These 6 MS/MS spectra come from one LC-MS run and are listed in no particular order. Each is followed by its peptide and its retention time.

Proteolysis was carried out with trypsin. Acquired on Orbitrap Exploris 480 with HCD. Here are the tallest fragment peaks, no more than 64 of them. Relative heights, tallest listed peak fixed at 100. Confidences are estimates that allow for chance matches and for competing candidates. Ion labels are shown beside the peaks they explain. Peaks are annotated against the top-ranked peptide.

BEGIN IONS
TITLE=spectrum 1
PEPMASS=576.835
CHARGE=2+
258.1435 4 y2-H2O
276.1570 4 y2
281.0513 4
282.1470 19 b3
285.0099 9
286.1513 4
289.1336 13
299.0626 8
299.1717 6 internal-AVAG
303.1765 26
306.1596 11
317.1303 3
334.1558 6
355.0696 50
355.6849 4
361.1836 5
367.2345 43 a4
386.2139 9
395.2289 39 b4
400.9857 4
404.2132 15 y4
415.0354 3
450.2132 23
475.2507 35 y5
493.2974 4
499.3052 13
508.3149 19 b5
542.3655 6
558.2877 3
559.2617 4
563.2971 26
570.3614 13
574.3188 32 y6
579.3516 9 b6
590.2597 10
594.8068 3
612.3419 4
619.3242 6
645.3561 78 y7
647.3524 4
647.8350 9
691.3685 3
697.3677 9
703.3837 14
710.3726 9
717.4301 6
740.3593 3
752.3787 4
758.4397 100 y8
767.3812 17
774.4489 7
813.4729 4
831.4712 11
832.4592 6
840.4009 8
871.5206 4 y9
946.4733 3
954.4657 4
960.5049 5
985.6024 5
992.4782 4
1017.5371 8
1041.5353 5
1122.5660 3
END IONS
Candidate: [Gln->pyro-Glu]-QVAILAVAGAEK (prob. 0.99)
Apparently also in the isolation window: KLGTGLFGGEGFIM[Oxidation]QR (3+), giving y2 303.18, y3 450.21, y4 563.30, b6 570.36, b7 717.43, y6 767.38, b8 774.45, b9 831.47, b11 1017.54
RT (min): 30.8

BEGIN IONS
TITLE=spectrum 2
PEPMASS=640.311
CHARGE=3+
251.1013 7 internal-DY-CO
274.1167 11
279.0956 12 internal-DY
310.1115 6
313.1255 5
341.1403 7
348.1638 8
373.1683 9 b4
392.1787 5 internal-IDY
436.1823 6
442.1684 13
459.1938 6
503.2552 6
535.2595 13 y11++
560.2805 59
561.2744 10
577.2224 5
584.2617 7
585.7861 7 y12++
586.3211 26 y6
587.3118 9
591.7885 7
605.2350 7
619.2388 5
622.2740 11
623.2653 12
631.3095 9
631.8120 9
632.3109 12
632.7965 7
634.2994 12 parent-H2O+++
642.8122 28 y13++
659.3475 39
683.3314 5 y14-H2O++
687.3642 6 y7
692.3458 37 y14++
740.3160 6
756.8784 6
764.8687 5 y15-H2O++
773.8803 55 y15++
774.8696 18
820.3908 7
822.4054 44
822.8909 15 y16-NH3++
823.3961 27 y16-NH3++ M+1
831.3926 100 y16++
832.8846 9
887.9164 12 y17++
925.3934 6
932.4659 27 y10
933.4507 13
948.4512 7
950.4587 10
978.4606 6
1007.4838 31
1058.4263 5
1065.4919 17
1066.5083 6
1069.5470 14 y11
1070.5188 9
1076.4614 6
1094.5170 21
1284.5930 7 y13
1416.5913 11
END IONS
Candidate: GSIDYVNTHGTSTPAGDVK (prob. 0.99)
RT (min): 14.6

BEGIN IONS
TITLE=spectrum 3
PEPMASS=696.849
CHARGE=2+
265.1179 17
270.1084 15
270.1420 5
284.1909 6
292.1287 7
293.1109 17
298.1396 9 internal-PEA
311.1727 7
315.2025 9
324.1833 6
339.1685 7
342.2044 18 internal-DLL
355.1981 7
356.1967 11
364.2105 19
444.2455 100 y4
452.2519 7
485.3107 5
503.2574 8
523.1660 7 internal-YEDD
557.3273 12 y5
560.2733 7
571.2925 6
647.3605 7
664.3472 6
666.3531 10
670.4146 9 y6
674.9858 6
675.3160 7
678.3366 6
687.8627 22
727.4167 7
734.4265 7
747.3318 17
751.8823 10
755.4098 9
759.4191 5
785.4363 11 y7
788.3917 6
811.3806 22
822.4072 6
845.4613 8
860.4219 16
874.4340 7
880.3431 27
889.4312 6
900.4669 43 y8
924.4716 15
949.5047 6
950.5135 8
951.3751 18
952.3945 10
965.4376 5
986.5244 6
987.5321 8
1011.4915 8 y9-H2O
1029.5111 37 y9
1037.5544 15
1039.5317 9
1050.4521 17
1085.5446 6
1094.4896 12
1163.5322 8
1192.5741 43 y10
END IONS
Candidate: SLYEDDLLPEAK (prob. 0.99)
RT (min): 23.7

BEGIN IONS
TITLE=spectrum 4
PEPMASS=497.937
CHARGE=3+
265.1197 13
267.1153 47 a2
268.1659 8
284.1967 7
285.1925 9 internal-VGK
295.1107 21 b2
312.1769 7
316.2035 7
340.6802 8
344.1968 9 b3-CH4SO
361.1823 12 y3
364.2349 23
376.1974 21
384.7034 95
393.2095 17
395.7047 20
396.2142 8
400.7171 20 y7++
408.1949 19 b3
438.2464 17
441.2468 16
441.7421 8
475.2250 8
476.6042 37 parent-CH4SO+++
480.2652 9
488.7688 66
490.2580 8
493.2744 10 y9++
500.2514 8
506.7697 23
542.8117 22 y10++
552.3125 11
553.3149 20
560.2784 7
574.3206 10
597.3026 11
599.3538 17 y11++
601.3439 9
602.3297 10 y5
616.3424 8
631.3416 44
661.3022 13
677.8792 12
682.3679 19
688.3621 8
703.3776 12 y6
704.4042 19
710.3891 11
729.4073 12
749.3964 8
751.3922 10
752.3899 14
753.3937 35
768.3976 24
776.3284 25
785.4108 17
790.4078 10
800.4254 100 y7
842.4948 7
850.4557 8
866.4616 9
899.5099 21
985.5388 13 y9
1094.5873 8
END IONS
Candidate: M[Oxidation]FIVGKPTIQGER (prob. 0.99)
RT (min): 18.3

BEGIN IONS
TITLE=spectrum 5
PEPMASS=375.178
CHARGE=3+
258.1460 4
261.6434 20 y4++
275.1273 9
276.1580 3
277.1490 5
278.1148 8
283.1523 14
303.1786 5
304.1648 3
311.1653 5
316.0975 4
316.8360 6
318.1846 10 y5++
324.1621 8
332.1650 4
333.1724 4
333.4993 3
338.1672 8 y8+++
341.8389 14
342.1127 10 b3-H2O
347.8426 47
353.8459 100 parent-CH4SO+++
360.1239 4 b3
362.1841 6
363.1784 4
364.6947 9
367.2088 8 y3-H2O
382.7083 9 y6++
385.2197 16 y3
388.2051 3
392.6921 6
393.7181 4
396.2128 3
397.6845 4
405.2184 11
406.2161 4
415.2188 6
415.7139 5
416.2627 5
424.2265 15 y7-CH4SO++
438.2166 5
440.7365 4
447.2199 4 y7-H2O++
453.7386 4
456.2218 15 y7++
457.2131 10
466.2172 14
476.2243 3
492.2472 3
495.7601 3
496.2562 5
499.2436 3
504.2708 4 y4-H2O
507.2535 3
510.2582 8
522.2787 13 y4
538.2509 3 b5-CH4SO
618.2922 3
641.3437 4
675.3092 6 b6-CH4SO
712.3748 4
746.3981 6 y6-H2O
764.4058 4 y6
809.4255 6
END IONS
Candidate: [Gln->pyro-Glu]-QTM[Oxidation]EIHHTK (prob. 0.99)
RT (min): 8.1

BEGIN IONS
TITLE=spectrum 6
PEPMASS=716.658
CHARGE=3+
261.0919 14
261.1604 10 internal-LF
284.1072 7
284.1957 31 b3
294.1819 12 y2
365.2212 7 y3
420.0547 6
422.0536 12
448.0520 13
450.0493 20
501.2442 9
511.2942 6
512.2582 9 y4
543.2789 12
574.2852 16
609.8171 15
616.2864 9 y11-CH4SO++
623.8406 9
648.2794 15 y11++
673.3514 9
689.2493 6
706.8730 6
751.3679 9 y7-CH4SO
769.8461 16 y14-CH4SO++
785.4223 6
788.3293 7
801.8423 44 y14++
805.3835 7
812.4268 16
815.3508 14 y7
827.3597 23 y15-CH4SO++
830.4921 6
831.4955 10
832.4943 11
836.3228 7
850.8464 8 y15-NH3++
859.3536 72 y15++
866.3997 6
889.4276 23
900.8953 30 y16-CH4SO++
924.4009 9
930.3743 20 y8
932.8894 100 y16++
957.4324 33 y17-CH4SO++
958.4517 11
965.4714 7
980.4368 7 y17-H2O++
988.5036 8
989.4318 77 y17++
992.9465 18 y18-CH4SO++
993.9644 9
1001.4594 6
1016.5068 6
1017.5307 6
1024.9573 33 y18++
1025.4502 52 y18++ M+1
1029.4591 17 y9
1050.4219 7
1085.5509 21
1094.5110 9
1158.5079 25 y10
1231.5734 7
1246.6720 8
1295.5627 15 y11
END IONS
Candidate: VALFDGSYHEVDSSEM[Oxidation]AFK (prob. 0.99)
RT (min): 24.0